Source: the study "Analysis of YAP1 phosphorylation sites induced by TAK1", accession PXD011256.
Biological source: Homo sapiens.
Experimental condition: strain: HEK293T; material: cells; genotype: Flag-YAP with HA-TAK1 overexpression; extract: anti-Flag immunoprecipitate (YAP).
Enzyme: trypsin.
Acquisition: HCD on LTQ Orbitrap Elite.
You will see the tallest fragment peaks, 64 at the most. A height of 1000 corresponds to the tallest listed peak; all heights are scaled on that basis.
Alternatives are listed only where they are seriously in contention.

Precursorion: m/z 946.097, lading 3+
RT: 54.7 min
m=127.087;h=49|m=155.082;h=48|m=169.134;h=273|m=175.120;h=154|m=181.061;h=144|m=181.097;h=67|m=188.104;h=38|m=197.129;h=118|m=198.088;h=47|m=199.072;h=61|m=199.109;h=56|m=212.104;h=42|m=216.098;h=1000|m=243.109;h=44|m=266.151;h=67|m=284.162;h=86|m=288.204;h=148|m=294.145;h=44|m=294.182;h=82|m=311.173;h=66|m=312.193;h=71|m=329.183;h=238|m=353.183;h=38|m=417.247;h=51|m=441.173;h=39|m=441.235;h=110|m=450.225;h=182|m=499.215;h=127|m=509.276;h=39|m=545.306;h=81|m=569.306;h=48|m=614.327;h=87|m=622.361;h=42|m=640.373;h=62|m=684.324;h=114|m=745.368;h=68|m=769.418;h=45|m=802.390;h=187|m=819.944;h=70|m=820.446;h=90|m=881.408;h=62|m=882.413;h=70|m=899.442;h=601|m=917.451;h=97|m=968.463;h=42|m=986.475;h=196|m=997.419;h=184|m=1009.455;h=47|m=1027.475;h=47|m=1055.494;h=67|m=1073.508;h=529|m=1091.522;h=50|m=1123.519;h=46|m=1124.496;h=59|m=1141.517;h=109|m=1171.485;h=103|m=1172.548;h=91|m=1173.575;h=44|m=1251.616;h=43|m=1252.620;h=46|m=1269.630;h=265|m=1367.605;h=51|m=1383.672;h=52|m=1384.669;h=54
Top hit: SQLPTLEQDGGTQNPVSSPGMS(+79.97)QELR - 90%
Modifications: phosphorylation on S22 | Monoisotopic mass: 2835.2746 Da | Source protein: Transcriptional coactivator YAP1 (YAP1, P46937) | Residues: 350-375 | Protein's organism: Homo sapiens | Precursor neutral mass: 2835.269 Da | Order not fixed by the main ion series: S1-Q2, P4-L6, Q8-N14, P15-V16, P19-S22
Identified fragments:
127.087 int(PG-CO)
155.082 int(PG)
169.134 int(PV-CO)
175.120 y1
181.097 int(PT-H2O)
188.104 a2
197.129 int(PV)
198.088 b2-H2O
199.072 b2-NH3
199.109 int(PT)
212.104 int(NP)
216.098 b2
243.109 int(QN)
266.151 int(PVS-H2O)
284.162 int(PVS)
288.204 y2
294.182 int(LPT-H2O)
311.173 b3-H2O
312.193 int(LPT)
329.183 b3
417.247 y3
441.235 int(PTLE)
450.225 y8-H3PO4++
499.215 y8++
509.276 b5-H2O
545.306 y4
614.327 y5-H3PO4
622.361 b6-H2O
640.373 b6
684.324 int(PTLEQD)
745.368 y6-H3PO4
769.418 b7
802.390 y7-H3PO4
899.442 y8-H3PO4
986.475 y9-H3PO4
997.419 y8
1073.508 y10-H3PO4
1171.485 y10
1269.630 y12-H3PO4
1367.605 y12
1383.672 y13-H3PO4
1384.669 y13-H3PO4 M+1